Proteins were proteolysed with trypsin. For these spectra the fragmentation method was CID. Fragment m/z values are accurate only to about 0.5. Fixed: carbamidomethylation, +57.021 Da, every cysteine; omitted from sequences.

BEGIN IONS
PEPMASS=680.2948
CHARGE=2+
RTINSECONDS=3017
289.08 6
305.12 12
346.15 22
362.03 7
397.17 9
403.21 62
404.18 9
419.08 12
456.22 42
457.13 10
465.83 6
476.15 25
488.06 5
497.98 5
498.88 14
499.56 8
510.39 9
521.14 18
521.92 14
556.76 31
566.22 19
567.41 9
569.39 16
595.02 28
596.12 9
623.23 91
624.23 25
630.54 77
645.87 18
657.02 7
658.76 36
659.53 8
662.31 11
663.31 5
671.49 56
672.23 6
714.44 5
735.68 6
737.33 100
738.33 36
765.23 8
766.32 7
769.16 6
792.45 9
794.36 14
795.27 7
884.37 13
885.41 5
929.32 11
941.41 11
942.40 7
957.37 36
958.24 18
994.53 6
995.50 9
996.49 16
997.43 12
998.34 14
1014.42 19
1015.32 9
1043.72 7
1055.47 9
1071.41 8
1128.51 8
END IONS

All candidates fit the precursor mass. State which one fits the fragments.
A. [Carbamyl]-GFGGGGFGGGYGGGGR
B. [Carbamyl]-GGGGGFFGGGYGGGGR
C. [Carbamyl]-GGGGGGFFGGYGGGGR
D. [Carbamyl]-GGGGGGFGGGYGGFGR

The peptide is [Carbamyl]-GFGGGGFGGGYGGGGR (A).

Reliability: 90%
Peak annotations: 289.08 -> y(3), 305.12 -> b(3), 346.15 -> y(4), 362.03 -> b(4), 403.21 -> y(5), 404.18 -> y(5)+i, 419.08 -> b(5), 476.15 -> b(6), 556.76 -> y(14)²⁺, 566.22 -> y(6), 567.41 -> y(6)+i, 623.23 -> y(7) or b(7), 630.54 -> y(15)²⁺, 662.31 -> b(8)-H2O or y(8)-H2O, 671.49 -> parent-H2O²⁺, 737.33 -> y(9), 738.33 -> y(9)+i, 794.36 -> b(10), 795.27 -> b(10)+i, 884.37 -> y(10), 885.41 -> y(10)+i, 941.41 -> y(11), 942.40 -> y(11)+i, 957.37 -> b(11), 958.24 -> b(11)+i, 998.34 -> y(12), 1014.42 -> b(12), 1015.32 -> b(12)+i, 1055.47 -> y(13), 1071.41 -> b(13), 1128.51 -> b(14)